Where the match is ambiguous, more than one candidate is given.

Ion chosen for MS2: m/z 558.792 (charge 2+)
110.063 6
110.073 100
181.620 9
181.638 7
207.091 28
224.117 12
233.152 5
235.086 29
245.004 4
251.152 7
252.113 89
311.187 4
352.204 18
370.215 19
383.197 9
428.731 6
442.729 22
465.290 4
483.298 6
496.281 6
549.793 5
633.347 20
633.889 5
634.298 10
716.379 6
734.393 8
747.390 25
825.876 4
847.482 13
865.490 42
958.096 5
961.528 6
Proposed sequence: HNPGEVIHTL, probability 80%
Precursor neutral mass: 1115.569 Da
Explained peaks: 110.073 imm(H); 224.117 a2; 233.152 y2; 235.086 b2-NH3; 251.152 int IH; 252.113 b2; 352.204 y3-H2O; 370.215 y3; 383.197 int PGEV; 442.729 b8++; 465.290 y4-H2O; 483.298 y4; 496.281 int PGEVI; 549.793 p-H2O++; 633.347 int PGEVIH; 634.298 b6; 747.390 b7; 847.482 y8-H2O; 865.490 y8; 961.528 y9-H2O

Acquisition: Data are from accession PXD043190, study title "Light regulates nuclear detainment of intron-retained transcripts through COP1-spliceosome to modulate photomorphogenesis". Species: Arabidopsis thaliana. Sample conditions: genotype: DCS2 overexpression (YFP tag); treatment: immunoprecipitation bait DCS2 (YFP tag). Proteins were subjected to digestion with trypsin. MS2 spectra: HCD, acquired on Orbitrap Fusion.